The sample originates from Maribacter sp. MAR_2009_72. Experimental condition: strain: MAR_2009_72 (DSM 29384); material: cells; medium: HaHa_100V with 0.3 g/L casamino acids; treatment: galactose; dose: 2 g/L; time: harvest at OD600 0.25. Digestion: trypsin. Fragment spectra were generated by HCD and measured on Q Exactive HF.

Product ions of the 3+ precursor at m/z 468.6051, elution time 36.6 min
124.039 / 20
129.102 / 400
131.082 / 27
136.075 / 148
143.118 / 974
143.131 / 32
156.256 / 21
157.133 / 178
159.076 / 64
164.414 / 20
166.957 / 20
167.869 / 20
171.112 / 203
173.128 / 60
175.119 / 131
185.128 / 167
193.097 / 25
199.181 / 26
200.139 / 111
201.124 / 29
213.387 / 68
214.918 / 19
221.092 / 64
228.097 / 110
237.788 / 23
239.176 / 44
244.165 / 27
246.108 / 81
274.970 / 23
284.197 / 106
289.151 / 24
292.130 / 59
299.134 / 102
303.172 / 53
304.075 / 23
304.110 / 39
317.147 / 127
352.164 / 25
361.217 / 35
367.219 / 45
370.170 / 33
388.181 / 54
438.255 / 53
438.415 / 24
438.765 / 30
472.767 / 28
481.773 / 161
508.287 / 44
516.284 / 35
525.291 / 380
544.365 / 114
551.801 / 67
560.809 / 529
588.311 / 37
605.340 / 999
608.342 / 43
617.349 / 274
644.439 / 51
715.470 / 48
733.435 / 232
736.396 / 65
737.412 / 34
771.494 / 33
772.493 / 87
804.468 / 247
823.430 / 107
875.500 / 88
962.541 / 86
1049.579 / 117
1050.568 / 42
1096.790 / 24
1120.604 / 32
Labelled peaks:
175.119 → y1 +R
361.217 → y3 +SV
508.287 → y4 +F
605.340 → y5 +P
303.172 → y5++
733.435 → y6 +K
367.219 → y6++
804.468 → y7 +A
875.500 → y8 +A
438.255 → y8++
962.541 → y9 +S
481.773 → y9++
1049.579 → y10 +S
525.291 → y10++
1120.604 → y11 +A
560.809 → y11++
617.349 → y12++ +I
171.112 → b2 +GI
284.197 → b3 +I
588.311 → y5-NH3
472.767 → y9-H2O++
516.284 → y10-H2O++
551.801 → y11-H2O++
608.342 → y12-H2O++
143.118 → a2
131.082 → internal AS-CO
157.133 → internal IA-CO
159.076 → internal AS
185.128 → internal IA
200.139 → internal AK
228.097 → internal ASS-H2O
246.108 → internal ASS
317.147 → internal ASSA
Assignment: GIIASSAAKPFSVR [99%]
Modified residues: none; Chemical formula: C63H106N18O18; Calculated monoisotopic mass: 1402.7932 Da; Error: +0.2 ppm; Explained intensity: 74%; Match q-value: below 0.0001; Measured neutral mass: 1402.793 Da; Residues the ladder does not order: G1-I2, S12-V13